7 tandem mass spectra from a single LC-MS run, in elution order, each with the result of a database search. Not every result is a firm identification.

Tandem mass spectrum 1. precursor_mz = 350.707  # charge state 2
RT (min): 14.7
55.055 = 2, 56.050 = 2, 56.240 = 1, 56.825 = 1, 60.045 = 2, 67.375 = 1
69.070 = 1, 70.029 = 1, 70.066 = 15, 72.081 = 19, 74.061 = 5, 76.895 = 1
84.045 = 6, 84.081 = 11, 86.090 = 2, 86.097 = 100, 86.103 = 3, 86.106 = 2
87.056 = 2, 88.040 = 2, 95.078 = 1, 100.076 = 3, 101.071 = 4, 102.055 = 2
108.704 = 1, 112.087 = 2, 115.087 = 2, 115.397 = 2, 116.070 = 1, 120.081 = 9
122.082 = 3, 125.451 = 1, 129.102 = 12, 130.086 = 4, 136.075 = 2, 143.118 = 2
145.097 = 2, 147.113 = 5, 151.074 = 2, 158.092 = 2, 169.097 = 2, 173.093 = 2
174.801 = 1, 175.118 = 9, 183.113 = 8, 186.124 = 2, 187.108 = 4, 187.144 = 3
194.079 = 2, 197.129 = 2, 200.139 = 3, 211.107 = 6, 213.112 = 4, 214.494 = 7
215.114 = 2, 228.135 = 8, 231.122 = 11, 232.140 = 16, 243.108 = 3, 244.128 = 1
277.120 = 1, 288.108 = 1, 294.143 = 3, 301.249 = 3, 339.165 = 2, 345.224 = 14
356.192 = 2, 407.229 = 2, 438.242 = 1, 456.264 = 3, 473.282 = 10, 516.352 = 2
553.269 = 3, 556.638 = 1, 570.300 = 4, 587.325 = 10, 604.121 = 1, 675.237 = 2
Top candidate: LNAGIGR (more likely than not, 70%) / another sequence or form (less likely, 30%)
Observed mass: 699.399 Da
Identified fragments:
* 86.097 = immonium L/I
* 232.140 = y2
* 345.224 = y3
* 587.325 = y6
* 473.282 = y5
* 175.118 = y1
* 228.135 = b2
* 211.107 = b2-NH3
* 570.300 = y6-NH3
* 200.139 = a2
* 243.108 = int. NAG
* 87.056 = immonium N
* 215.114 = y2-NH3
* 339.165 = b4-NH3
* 158.092 = y1-NH3
* 112.087 = immonium R-NH3
* 356.192 = b4

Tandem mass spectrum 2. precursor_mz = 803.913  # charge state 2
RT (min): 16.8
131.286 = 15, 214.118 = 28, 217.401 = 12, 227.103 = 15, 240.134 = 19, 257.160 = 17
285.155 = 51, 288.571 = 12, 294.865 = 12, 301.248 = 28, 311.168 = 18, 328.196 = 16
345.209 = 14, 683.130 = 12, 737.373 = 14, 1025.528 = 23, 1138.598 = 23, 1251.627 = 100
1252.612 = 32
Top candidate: not identified
Observed mass: 1605.811 Da

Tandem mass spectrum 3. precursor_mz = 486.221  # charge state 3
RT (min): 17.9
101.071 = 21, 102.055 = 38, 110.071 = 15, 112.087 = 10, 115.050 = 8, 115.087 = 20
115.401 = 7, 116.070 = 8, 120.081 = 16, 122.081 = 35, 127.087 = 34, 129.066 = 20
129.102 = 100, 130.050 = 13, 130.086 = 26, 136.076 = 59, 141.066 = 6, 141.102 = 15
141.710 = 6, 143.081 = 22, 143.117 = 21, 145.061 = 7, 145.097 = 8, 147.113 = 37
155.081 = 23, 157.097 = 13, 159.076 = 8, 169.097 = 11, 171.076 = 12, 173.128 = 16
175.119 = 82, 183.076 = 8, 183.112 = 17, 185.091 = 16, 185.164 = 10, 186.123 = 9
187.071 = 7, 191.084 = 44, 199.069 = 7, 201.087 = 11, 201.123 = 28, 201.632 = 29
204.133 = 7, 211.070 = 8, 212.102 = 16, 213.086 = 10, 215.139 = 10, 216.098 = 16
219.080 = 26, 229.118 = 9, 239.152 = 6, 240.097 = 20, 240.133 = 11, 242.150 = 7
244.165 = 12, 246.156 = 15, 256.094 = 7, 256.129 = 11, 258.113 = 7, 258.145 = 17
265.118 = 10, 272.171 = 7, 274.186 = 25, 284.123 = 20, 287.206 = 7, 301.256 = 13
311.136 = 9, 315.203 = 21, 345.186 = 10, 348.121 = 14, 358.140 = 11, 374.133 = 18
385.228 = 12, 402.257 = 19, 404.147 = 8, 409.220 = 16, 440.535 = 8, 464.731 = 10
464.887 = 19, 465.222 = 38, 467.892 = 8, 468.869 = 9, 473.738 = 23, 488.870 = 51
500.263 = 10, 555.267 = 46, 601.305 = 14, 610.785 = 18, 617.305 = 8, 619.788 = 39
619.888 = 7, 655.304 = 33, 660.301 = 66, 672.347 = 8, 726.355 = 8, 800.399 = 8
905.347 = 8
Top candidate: unassigned
Observed mass: 1455.641 Da

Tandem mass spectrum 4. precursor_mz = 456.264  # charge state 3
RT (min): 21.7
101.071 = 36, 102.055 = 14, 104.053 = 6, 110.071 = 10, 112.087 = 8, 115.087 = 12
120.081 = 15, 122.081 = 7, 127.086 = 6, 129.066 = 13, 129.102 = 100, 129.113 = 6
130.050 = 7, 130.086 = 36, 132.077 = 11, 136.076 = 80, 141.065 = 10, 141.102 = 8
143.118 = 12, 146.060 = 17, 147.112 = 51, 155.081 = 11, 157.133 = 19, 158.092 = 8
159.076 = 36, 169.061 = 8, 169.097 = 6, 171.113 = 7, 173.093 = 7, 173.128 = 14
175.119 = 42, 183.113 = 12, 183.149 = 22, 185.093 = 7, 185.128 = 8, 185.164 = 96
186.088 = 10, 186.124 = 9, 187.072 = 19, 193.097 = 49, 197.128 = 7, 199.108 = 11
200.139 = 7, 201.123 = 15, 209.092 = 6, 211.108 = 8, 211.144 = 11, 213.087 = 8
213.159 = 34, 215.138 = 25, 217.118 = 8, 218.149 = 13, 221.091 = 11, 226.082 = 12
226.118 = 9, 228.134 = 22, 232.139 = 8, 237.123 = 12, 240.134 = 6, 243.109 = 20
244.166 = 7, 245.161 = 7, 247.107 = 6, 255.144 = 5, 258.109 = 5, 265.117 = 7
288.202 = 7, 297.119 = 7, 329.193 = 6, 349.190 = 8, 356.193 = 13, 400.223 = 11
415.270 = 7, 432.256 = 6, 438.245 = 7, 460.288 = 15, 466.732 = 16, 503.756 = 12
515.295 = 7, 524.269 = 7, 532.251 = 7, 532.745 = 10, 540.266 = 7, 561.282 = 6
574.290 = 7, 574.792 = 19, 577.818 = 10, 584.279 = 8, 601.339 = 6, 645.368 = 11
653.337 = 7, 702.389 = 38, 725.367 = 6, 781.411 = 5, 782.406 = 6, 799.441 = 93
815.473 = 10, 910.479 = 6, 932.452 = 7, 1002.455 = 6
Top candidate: IVLNQPGGQGAGKK (highly likely, 90%)
Matched intensity: 38%
Source protein: Ras-related protein Rab-11A (PANT1444_LOCUS3461, A0A7S0HF93)
Observed mass: 1365.770 Da
Identified fragments:
* 129.102 = y1-H2O
* 185.164 = a2
* 799.441 = y9
* 147.112 = y1
* 702.389 = y8
* 101.071 = immonium Q
* 130.086 = y1-NH3
* 213.159 = b2
* 243.109 = int. GGQ
* 460.288 = y5
* 356.193 = int. LNQ
* 645.368 = y7
* 400.223 = y9 2+
* 186.088 = int. GAG
* 577.818 = y12 2+
* 910.479 = y10-NH3

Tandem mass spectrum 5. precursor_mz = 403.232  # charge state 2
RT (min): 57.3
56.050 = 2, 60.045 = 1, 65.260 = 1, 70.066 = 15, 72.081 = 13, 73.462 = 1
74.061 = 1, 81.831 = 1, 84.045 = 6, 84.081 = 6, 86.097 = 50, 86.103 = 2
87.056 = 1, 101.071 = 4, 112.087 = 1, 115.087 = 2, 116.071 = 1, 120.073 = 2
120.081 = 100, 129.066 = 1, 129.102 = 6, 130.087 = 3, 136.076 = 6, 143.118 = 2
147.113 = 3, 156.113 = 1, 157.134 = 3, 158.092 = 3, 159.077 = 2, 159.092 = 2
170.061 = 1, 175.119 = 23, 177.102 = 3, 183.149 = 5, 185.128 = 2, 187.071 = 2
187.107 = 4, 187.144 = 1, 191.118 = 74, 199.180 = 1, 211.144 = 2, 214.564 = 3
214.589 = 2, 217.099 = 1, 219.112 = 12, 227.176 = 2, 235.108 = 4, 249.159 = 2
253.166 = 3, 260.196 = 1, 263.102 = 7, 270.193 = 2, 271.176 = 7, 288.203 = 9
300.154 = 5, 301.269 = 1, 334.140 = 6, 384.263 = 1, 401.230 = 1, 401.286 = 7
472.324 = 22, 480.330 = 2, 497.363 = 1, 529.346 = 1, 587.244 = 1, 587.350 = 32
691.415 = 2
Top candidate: EFGALLR (more likely than not, 80%) / another sequence or form (less likely, 20%)
Observed mass: 804.449 Da
Identified fragments:
* 120.081 = immonium F
* 86.097 = immonium L/I
* 175.119 = y1
* 472.324 = y4
* 288.203 = y2
* 401.286 = y3
* 271.176 = y2-NH3
* 84.045 = immonium E-H2O
* 334.140 = b3
* 101.071 = int. GA-CO
* 157.134 = int. AL-CO
* 158.092 = y1-NH3
* 270.193 = y2-H2O
* 227.176 = int. LL
* 185.128 = int. AL
* 112.087 = immonium R-NH3
* 529.346 = y5
* 199.180 = int. LL-CO
* 384.263 = y3-NH3
* 129.066 = int. GA

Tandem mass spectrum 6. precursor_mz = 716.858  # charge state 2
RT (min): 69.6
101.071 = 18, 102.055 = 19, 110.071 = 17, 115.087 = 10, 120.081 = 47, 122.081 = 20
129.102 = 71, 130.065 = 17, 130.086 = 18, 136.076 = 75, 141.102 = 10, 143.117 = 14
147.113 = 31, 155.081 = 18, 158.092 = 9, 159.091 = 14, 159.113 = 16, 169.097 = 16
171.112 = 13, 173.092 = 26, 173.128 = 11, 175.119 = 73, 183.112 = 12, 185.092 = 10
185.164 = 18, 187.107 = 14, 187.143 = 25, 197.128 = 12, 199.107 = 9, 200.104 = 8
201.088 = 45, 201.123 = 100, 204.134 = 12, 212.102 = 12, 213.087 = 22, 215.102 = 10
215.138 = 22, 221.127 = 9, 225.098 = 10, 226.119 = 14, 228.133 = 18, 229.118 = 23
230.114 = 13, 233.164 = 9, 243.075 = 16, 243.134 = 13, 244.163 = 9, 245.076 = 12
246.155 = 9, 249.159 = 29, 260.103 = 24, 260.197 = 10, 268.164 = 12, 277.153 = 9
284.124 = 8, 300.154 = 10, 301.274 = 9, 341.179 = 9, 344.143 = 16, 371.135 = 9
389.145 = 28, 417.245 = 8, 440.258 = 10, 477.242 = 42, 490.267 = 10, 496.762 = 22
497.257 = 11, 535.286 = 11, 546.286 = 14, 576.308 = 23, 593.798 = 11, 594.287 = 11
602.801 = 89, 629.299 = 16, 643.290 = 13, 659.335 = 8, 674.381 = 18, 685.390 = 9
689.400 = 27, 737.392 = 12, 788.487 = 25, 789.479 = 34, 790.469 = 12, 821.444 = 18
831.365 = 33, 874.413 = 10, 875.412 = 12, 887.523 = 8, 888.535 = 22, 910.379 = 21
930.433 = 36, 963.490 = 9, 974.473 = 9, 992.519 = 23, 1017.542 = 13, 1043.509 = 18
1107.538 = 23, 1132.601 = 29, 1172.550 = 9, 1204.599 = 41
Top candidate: unidentified
Observed mass: 1431.701 Da

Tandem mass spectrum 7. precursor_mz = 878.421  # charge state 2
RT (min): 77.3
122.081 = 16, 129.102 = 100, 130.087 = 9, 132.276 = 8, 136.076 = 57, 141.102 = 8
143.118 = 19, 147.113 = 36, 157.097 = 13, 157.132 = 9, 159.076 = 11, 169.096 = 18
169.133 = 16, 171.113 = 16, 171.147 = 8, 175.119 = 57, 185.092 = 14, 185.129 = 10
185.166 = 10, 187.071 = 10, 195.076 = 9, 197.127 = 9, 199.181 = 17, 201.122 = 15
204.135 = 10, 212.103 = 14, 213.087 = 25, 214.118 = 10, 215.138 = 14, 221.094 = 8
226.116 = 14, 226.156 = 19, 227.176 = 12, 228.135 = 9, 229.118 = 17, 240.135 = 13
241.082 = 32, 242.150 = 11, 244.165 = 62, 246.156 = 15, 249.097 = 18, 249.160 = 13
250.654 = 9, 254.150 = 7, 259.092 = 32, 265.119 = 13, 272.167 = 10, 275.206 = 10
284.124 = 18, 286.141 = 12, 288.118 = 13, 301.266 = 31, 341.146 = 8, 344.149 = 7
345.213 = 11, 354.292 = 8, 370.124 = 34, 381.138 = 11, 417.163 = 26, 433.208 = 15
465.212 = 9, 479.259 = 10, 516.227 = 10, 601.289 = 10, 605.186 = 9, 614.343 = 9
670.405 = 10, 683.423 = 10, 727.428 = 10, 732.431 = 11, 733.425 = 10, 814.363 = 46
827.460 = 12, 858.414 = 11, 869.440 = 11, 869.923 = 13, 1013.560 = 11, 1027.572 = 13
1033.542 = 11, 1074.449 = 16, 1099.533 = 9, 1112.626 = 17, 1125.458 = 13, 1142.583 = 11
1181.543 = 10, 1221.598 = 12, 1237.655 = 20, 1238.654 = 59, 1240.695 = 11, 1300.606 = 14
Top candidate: not identified
Observed mass: 1754.827 Da

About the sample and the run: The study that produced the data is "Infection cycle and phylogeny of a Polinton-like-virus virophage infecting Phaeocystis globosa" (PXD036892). Experimental condition: method: Q Exactive HF. Proteolysis: trypsin. Acquired with HCD fragmentation.